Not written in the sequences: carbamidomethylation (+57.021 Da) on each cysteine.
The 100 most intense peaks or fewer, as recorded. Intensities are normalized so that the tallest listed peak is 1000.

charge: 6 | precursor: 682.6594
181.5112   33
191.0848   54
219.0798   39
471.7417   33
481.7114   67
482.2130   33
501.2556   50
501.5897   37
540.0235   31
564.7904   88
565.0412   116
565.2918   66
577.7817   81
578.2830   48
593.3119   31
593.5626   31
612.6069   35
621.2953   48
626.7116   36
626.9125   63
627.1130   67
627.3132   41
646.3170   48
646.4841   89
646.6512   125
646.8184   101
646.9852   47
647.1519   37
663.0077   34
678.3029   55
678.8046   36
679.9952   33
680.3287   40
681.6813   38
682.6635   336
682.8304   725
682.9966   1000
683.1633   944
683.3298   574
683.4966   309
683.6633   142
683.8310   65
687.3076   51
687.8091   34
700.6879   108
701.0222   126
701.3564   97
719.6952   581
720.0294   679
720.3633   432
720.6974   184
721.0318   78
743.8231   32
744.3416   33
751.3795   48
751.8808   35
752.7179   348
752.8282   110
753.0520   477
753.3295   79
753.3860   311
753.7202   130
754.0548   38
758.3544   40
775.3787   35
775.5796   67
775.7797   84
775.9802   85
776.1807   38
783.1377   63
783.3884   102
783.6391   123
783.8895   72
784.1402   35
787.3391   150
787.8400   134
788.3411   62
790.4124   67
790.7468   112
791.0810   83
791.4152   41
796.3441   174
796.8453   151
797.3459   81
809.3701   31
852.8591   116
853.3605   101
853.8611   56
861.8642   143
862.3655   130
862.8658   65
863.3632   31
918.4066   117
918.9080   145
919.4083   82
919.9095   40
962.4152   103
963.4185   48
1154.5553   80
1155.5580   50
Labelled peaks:
621.2953,y6+
758.3544,y7+ +H
471.7417,y9++ +LA
1154.5553,y11+ +PD
577.7817,y11++
751.3795,y14++ +PHL
501.2556,y14+++
700.6879,y20+++
719.6952,y21+++ +G
752.7179,y22+++ +V
790.4124,y23+++ +L
646.3170,y38^6
219.0798,b2+ +SM
962.4152,b9+
481.7114,b9++
752.8282,b15++
796.3441,b16++ +S
861.8642,b17++ +M
918.4066,b18++ +L
612.6069,b18+++
743.8231,b15-H2O++
787.3391,b16-H2O++
852.8591,b17-H2O++
191.0848,a2+
682.6635,parent^6
482.2130,b9++ isotope
501.5897,y14+++ isotope
578.2830,y11++ isotope
646.4841,y38^6 isotope
646.6512,y38^6 2nd isotope
646.8184,y38^6 3rd isotope
682.8304,parent^6 isotope
682.9966,parent^6 2nd isotope
683.1633,parent^6 3rd isotope
701.0222,y20+++ isotope
701.3564,y20+++ 2nd isotope
720.0294,y21+++ isotope
720.3633,y21+++ 2nd isotope
720.6974,y21+++ 3rd isotope
751.8808,y14++ isotope
753.0520,y22+++ isotope
753.3295,b15++ isotope
753.3860,y22+++ 2nd isotope
753.7202,y22+++ 3rd isotope
787.8400,b16-H2O++ isotope
788.3411,b16-H2O++ 2nd isotope
790.7468,y23+++ isotope
791.0810,y23+++ 2nd isotope
791.4152,y23+++ 3rd isotope
796.8453,b16++ isotope
797.3459,b16++ 2nd isotope
853.3605,b17-H2O++ isotope
853.8611,b17-H2O++ 2nd isotope
862.3655,b17++ isotope
862.8658,b17++ 2nd isotope
863.3632,b17++ 3rd isotope
918.9080,b18++ isotope
919.4083,b18++ 2nd isotope
919.9095,b18++ 3rd isotope
963.4185,b9+ isotope
1155.5580,y11+ isotope
Leading candidate: SMPGHSEHVPTESGASMLVGGGPHLHPHLPDLAHSGSSQR, secure
Molecular formula: C173H268N56O56S2
Monoisotopic mass: 4089.9286 Da
Precursor error: -3.9 ppm
Backbone bonds with an ion: 13 of 39
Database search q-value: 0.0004
Taxon: Chlamydomonas reinhardtii
Measured neutral mass: 4089.913 Da

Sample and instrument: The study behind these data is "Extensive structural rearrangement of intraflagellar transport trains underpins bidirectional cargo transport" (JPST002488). The sample analysed here came from Chlamydomonas reinhardtii. Sample details: strain: CC-4422 (dhc1b-3, mt+); genotype: dhc1b-3 temperature-sensitive dynein-2 heavy chain mutant; material: cilia; treatment: 34 °C for 10 hours, in situ DSSO cross-linking; medium: Tris-acetate-phosphate (TAP); extract: DSSO cross-linked peptides, size exclusion chromatography fraction; fraction: SEC A4. The protease used was trypsin. Note that the instrument was Orbitrap Eclipse.